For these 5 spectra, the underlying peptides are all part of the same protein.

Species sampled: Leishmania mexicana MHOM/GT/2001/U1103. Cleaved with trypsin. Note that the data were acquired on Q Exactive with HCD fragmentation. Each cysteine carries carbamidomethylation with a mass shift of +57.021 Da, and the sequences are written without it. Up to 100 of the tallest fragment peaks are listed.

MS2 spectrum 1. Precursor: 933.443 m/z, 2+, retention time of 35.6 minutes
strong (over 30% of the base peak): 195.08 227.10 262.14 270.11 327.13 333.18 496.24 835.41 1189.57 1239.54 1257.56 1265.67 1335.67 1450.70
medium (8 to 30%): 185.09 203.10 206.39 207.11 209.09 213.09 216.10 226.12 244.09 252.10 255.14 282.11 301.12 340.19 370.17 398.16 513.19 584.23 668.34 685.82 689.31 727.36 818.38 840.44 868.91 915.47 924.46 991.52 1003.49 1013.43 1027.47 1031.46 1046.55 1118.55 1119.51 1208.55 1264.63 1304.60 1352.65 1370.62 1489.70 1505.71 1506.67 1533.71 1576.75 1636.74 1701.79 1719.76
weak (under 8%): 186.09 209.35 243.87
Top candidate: ETGGADACLRPEIYADK (confidence 0.99)
Identified fragments:
y2	262.14
y3	333.18
y12	1450.70
y11	1335.67
b12-H2O	1239.54
y4	496.24
y7	835.41
b12	1257.56
b4-H2O	327.13
b3-H2O	270.11
int. PE	227.10
y10	1264.63
a2	203.10
y11^2+	668.34
b16	1719.76
b10	1031.46
b2-H2O	213.09
y16^2+	868.91
b6-H2O	513.19
b13	1370.62
int. PEIYAD	689.31
b7-H2O	584.23
a14	1505.71
b14	1533.71
int. PEI	340.19
b5-H2O	398.16
int. GGAD	301.12
y8	991.52
int. TGG	216.10
b13^2+	685.82
int. PE-H2O	209.09
int. GAD	244.09
int. GGA	186.09

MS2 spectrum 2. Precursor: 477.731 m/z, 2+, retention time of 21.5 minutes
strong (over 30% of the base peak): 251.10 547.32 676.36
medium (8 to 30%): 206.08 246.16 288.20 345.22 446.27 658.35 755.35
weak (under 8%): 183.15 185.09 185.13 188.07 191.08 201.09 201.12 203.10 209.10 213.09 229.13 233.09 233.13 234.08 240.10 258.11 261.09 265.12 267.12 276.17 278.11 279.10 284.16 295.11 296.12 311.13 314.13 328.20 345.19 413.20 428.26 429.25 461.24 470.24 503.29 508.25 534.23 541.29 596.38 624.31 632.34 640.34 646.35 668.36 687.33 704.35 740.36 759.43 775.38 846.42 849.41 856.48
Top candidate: DYETTVAR (confidence 0.99)
Identified fragments:
a2	251.10
y5	547.32
y6	676.36
y6-H2O	658.35
y4	446.27
y3	345.22
y2	246.16
y2-NH3	229.13
b2	279.10
int. TV	201.12
y3-NH3	328.20
int. TT-H2O	185.09
b2-H2O	261.09
int. TT	203.10
y4-NH3	429.25
y4-H2O	428.26

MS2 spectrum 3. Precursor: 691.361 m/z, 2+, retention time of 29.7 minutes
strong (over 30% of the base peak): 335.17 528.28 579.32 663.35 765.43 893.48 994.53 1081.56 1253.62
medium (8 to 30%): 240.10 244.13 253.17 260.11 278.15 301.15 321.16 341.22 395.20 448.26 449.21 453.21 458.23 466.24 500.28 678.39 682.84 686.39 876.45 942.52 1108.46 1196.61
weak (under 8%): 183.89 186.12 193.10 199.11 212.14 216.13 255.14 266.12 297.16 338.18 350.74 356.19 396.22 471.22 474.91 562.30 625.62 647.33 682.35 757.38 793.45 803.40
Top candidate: KGDSTQSVLAGYR (confidence 0.99)
Identified fragments:
y7	765.43
y12	1253.62
y8	893.48
y10	1081.56
y5	579.32
y9	994.53
y4	466.24
b3	301.15
y3	395.20
y6	678.39
y11	1196.61
int. VLAG	341.22
y4-NH3	449.21
precursor-NH3^2+	682.84
y2-NH3	321.16
y8-NH3	876.45
b8	803.40
y5-NH3	562.30
precursor-H2O^2+	682.35
y2	338.18
b5-H2O	471.22
b2	186.12

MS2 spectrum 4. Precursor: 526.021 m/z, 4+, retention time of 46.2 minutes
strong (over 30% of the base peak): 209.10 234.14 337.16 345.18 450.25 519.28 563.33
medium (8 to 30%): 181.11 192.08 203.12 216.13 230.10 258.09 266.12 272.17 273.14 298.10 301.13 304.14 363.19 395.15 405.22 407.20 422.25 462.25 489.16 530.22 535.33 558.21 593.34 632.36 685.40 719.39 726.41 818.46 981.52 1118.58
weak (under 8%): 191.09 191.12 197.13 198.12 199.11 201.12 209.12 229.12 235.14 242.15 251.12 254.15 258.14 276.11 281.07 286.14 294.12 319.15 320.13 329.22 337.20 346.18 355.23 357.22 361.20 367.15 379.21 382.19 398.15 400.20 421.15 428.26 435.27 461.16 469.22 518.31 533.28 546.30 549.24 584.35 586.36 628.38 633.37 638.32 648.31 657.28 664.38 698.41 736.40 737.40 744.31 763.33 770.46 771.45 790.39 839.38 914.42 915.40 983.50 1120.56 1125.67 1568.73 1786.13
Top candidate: AHQLLYPCHYVSLGVESK (confidence 0.99)
Identified fragments:
b3	337.16
b2	209.10
b4	450.25
b5	563.33
y5	519.28
y2	234.14
y3-H2O	345.18
int. PCH	395.15
y7	719.39
int. YPCH	558.21
y3	363.19
int. HY	301.13
int. PC	258.09
y9	981.52
y8	818.46
y2-H2O	216.13
int. HY-CO	273.14
int. HQ	266.12
int. PC-CO	230.10
y4	462.25
int. CH	298.10
y6	632.36
a2	181.11
a4	422.25
a5	535.33
y10	1118.58
int. CHY	461.16
int. SLG	258.14
int. SL	201.12
int. PCHYVS	744.31
b3-NH3	320.13
int. QL	242.15
int. VSLG	357.22
int. HYV	400.20
b3-H2O	319.15
int. QLL	355.23
b2-H2O	191.09
int. GVE	286.14
b5-NH3	546.30
int. HQL	379.21
int. YPC	421.15
int. VE	229.12

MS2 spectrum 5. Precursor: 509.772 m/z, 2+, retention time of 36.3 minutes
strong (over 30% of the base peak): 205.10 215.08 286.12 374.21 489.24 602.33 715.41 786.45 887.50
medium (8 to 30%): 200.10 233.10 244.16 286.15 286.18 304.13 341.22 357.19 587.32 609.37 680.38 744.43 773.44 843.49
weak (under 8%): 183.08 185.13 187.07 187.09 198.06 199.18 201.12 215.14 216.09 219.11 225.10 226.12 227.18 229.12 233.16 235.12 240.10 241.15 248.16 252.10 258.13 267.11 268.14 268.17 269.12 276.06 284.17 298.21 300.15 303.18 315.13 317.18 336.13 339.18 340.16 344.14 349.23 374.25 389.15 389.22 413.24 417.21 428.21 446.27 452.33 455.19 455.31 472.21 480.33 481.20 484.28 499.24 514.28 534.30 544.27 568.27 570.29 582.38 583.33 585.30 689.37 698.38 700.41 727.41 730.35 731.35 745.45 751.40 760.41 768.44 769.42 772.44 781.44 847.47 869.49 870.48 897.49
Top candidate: MTALLDAQR (confidence 0.99)
Identified fragments:
y3	374.21
y7	786.45
y5	602.33
b2-H2O	215.08
b3-H2O	286.12
y4	489.24
y6	715.41
y8	887.50
a2	205.10
b2	233.10
b3	304.13
y2-NH3	286.15
y3-NH3	357.19
int. TAL	286.18
int. AQ	200.10
int. AL	185.13
y4-NH3	472.21
y5-NH3	585.30
y2	303.18
int. LL-CO	199.18
int. LD	229.12
int. LD-CO	201.12
int. LL	227.18
int. ALLD	413.24
a4	389.22
y8-H2O	869.49
int. DA	187.07
y7-NH3	769.42
int. TAL-H2O	268.17
y6-NH3	698.38
int. LDA	300.15
int. LDAQ	428.21
int. DAQ	315.13
y7-H2O	768.44
int. ALL	298.21
b4	417.21

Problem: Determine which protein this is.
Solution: EFHB C-terminal EF-hand domain-containing protein (LMXM_36_3330, E9ATB2).

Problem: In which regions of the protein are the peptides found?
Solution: ETGGADACLRPEIYADK (87-103), MTALLDAQR (104-112), KGDSTQSVLAGYR (147-159), DYETTVAR (219-226), AHQLLYPCHYVSLGVESK (335-352).

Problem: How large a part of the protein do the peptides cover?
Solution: 16% (65 of 408 residues).